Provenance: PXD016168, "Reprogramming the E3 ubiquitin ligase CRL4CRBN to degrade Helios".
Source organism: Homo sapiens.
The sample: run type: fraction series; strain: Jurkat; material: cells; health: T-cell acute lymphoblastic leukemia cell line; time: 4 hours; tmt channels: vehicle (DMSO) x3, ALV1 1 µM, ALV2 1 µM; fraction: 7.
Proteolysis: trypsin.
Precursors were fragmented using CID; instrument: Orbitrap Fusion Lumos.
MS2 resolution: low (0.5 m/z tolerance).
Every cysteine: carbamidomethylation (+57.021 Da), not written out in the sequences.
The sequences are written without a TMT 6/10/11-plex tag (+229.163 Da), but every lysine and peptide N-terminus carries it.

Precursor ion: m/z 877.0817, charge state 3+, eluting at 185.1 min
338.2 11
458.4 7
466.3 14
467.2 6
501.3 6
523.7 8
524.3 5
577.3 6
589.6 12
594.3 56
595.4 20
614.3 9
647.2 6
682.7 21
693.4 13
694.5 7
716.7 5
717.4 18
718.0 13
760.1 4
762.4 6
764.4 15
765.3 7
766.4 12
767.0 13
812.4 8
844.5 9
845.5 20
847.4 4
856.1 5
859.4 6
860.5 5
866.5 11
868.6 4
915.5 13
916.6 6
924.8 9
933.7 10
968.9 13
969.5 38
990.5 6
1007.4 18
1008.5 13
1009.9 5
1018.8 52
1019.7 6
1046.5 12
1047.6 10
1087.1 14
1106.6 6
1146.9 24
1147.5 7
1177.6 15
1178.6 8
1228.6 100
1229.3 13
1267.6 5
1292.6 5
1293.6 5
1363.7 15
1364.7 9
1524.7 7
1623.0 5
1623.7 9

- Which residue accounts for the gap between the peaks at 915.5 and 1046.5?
  The residue matching the gap of 131.0 is methionine (M), residue mass 131.0.

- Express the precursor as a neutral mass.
  Neutral mass: 2628.223 Da; formula: (m/z − 1.00728) × 3.

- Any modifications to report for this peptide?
  None to report.

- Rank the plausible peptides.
  DGVLTEAMMDACVQDAVQQYR
Match confidence: very high

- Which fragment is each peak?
  y2 = 338.2, y3 = 466.3, y3+i = 467.2, b3 = 501.3, b8^2 = 523.7, y4-NH3 = 577.3, y4 = 594.3, y4+i = 595.4, b4 = 614.3, b11^2 = 682.7, y5 = 693.4, y5+i = 694.5, y12-H2O^2 = 718.0, b12^2 = 762.4, y6 = 764.4, y6+i = 765.3, b13^2 = 812.4, b6 = 844.5, b7 = 915.5, b7+i = 916.6, b15^2 = 933.7, b16^2 = 968.9, y8-NH3 = 990.5, y8 = 1007.4, b17^2 = 1018.8, b8 = 1046.5, y9 = 1106.6, b19^2 = 1146.9, b9 = 1177.6, b9+i = 1178.6, b10 = 1292.6, b11 = 1363.7, b11+i = 1364.7

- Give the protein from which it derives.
  ATPase family AAA domain-containing protein 3B (ATAD3B, Q5T9A4), residues 546 to 566.

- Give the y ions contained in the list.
  y2, y3, y4, y5, y6, y8 and y9.

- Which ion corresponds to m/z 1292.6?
  mz=1292.6; ion=b10; description=the first 10 residues (DGVLTEAMMD), charge 1+